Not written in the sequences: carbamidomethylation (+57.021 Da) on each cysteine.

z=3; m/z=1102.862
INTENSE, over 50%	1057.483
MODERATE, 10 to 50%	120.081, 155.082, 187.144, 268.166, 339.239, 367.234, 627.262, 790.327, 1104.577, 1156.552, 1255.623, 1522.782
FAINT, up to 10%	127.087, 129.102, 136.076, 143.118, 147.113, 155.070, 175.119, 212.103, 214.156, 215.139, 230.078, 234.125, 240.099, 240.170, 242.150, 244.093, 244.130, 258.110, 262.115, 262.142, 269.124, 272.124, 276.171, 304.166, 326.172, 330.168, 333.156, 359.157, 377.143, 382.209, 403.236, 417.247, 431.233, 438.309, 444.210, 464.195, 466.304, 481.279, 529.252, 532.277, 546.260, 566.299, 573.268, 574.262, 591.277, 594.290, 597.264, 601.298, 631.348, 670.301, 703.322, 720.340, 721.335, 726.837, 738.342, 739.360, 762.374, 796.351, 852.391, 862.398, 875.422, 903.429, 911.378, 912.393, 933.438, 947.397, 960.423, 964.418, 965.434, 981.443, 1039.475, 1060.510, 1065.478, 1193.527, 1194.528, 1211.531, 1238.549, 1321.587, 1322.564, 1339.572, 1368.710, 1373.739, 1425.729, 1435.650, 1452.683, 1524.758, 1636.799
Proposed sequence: TIDNFFNETEQLAFNPGLVVPGIYYSDDK
How sure: very high
Not ruled out: none close
Mods: none
Molecular formula: C152H220N34O49
Bond coverage: 23 of 28
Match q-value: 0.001
Stretches of unproven order: T1-I2, T9-E10, A13-F14, G22-I23, S26-D27
Peaks accounted for: 120.081 (imm F); 127.087 (int PG-CO); 129.102 (y(1)-H2O); 136.076 (imm Y); 147.113 (y(1)); 155.082 (int PG); 187.144 (a(2)); 212.103 (int NP); 214.156 (int QL-CO); 215.139 (b(2)); 230.078 (int DN); 240.099 (int EQ-H2O); 242.150 (int QL); 244.093 (int NE); 244.130 (y(2)-H2O); 258.110 (int EQ); 262.142 (y(2)); 268.166 (int PGL); 269.124 (int NPG); 330.168 (b(3)); 333.156 (int AFN); 359.157 (y(3)-H2O); 367.234 (int PGLV); 382.209 (int NPGL); 444.210 (b(4)); 464.195 (y(4)); 466.304 (int PGLVV); 529.252 (y(9)++); 573.268 (b(5)-H2O); 591.277 (b(5)); 594.290 (int PGIYY); 627.262 (y(5)); 720.340 (b(6)-H2O); 738.342 (b(6)); 790.327 (y(6)); 852.391 (b(7)); 960.423 (y(8)); 964.418 (b(8)-NH3); 981.443 (b(8)); 1039.475 (y(9)-H2O); 1057.483 (y(9)); 1156.552 (y(10)); 1193.527 (b(10)-H2O); 1194.528 (b(10)-H2O isotope); 1211.531 (b(10)); 1255.623 (y(11)); 1321.587 (b(11)-H2O); 1322.564 (b(11)-NH3); 1339.572 (b(11)); 1368.710 (y(12)); 1425.729 (y(13)); 1435.650 (b(12)-NH3); 1452.683 (b(12)); 1522.782 (y(14)); 1636.799 (y(15))

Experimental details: Sampled organism(s): Arabidopsis thaliana. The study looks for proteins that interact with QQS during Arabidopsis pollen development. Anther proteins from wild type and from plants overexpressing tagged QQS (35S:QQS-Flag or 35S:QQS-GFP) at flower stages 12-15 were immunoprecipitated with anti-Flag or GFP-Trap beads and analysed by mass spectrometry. Digestion: trypsin. Spectra from LTQ, fragmentation method HCD.